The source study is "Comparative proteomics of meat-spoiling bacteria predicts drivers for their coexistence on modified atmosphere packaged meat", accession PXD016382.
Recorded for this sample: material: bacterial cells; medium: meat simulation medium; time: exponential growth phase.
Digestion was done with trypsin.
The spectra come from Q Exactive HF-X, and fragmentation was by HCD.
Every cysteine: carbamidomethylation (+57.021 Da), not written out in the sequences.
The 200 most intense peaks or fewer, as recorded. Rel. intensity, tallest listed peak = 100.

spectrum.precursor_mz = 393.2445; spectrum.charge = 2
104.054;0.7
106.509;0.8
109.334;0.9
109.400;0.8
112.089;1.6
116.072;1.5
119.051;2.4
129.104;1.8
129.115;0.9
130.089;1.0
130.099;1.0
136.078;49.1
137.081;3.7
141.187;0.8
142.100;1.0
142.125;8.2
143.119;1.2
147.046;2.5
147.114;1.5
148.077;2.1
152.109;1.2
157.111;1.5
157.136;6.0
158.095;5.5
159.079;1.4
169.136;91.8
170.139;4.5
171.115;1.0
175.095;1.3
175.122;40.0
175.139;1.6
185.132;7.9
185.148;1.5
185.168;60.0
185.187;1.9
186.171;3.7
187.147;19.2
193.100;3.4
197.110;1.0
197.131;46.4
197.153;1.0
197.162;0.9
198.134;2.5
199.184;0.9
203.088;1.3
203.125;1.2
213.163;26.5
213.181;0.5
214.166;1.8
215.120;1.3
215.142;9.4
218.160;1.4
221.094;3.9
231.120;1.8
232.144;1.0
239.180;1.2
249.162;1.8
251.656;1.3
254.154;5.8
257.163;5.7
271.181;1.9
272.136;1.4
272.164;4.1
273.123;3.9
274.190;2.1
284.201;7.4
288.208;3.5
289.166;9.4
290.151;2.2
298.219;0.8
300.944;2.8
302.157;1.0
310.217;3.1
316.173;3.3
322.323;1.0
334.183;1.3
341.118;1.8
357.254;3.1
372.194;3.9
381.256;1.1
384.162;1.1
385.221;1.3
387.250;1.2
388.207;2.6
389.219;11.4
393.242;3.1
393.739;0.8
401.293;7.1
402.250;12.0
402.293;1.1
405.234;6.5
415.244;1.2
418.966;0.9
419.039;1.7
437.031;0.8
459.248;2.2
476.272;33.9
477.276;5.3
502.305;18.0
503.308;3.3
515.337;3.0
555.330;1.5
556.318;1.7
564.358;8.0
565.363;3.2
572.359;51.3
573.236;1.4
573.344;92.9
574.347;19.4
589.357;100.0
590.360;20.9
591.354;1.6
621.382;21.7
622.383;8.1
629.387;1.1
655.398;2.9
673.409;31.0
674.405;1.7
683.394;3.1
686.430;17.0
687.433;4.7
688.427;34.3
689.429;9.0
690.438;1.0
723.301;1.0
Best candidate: PVIAMVR [very strong]
Modifications: none; Chemical formula: C35H64N10O8S; Calculated mass: 784.4629 Da; Intensity explained: 41%; Bond coverage: 6 of 6; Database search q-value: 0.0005; Protein: 1,4-dihydroxy-2-naphthoyl-CoA synthase (menB, A0A1D2LP08); Protein positions: 109-115; Organism: Brochothrix thermosphacta
Interpreted peaks: 175.122 (y1); 274.190 (y2); 405.234 (y3); 476.272 (y4); 589.357 (y5); 688.427 (y6); 197.131 (b2); 310.217 (b3); 381.256 (b4); 157.111 (y1-H2O); 158.095 (y1-NH3); 257.163 (y2-NH3); 388.207 (y3-NH3); 459.248 (y4-NH3); 169.136 (a2); 393.242 (precursor 2+); 284.201 (internal VIA); 302.157 (internal AMV); 316.173 (internal IAM); 415.244 (internal VIAM); 104.054 (immonium M); 112.089 (immonium R-NH3); 129.115 (immonium R); 170.139 (a2 isotope); 198.134 (b2 isotope); 477.276 (y4 isotope); 590.360 (y5 isotope); 689.429 (y6 isotope); 690.438 (y6 2nd isotope)